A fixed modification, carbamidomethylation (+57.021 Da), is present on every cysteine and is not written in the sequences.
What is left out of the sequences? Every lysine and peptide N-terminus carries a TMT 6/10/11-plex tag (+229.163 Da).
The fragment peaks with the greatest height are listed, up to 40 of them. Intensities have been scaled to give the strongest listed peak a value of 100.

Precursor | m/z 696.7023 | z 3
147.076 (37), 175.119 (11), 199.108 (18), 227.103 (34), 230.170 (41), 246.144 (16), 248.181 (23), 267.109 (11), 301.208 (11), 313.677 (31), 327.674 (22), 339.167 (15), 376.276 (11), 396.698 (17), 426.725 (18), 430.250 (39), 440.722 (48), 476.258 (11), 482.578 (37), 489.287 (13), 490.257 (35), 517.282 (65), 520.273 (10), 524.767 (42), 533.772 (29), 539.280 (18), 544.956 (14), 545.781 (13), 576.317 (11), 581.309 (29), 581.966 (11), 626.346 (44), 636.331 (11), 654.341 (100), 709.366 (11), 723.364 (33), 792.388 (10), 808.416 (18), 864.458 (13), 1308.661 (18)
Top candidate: AESHPEVSIEHLGQVVQ (confidence 0.99)
Modified residues: only the fixed ones
Elemental formula: C88[13C]4H147N24[15N]O30
Monoisotopic mass: 2087.0850 Da
Error: +0.0 ppm
Matched intensity: 72%
Source protein: Mucin-5AC (MUC5AC, P98088)
Taxon: Homo sapiens
Neutral mass: 2087.085 Da
Peptide ends: one end was not made by the enzyme
Stretches of unproven order: P5-E6, I9-E10, L12-G13, Q14-V15
Matched peaks:
147.076 y1
199.108 int. PE-CO
227.103 int. PE
230.170 cleaved tag
246.144 y2
267.109 int. EH
301.208 b1
327.674 b4^2
430.250 b2
440.722 b6^2
489.287 a3
490.257 b7^2
517.282 b3
524.767 b8-H2O^2
533.772 b8^2
581.309 b9-H2O^2
626.346 y6-NH3
636.331 b4-H2O
654.341 b4
709.366 y13-NH3^2
723.364 b11^2
808.416 b13^2
1308.661 b10

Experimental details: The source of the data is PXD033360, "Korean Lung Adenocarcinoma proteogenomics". Organism: Homo sapiens. The sample: material: lung tissue; clinical group: never-smoker lung adenocarcinoma without EGFR or ALK alteration; extract: tryptic peptides, high-pH reversed-phase fraction, global proteome; fraction: 19. The proteins had been digested by trypsin. Acquisition: HCD on Q Exactive.